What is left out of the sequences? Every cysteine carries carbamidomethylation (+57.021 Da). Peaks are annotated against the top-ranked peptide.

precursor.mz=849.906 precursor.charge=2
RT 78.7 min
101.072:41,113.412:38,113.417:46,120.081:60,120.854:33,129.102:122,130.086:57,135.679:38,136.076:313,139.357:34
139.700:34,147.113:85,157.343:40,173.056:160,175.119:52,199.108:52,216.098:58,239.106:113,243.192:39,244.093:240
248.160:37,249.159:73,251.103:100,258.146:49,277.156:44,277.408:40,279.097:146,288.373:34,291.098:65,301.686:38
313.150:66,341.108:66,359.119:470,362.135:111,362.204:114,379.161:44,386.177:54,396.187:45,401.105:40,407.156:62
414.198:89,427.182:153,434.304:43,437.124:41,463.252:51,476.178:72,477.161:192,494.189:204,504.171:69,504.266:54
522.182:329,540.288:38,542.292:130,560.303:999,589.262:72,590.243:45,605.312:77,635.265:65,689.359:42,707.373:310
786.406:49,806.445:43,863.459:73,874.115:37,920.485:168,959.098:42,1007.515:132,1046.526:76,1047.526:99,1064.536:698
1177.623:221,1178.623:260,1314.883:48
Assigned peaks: y1 147.113 | y2 248.160 | y3 362.204 | y4 463.252 | y5 560.303 | y6 707.373 | y7 806.445 | y8 863.459 | y9 920.485 | y10 1007.515 | y10++ 504.266 | y11 1064.536 | y12 1177.623 | b2 173.056 | b3 244.093 | b4 359.119 | b5 522.182 | b6 635.265 | y1-H2O 129.102 | y1-NH3 130.086 | y5-H2O 542.292 | y6-H2O 689.359 | y11-H2O 1046.526 | b4-H2O 341.108 | b5-H2O 504.171 | a3 216.098 | a5 494.189 | PT internal 199.108 | YI-CO internal 249.159 | DY-CO internal 251.103 | IGS internal 258.146 | YI internal 277.156 | DY internal 279.097 | PTN internal 313.150 | GADY internal 407.156 | PTNT internal 414.198 | imm F 120.081 | imm Y 136.076 | y11-H2O iso1 1047.526 | y12 iso1 1178.623
Sequence: DGADYIGSGGVFPTNTK [near certain]
PTMs: none; Calculated mass: 1697.7897 Da; Explained intensity: 77%; Backbone bonds with an ion: 15 of 16; Order taken from the database: D1-G2

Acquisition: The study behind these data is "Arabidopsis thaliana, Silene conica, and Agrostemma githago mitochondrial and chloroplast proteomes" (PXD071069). Sample details: organism: Arabidopsis thaliana; strain: Col-0; material: purified chloroplasts from rosette leaves; time: about 9 weeks after sowing; medium: potting mix, short day (10 h light); extract: PreOmics iST lysis, S-trap tryptic digest. Digest: trypsin. Instrument: Q Exactive HF (fragmentation by HCD).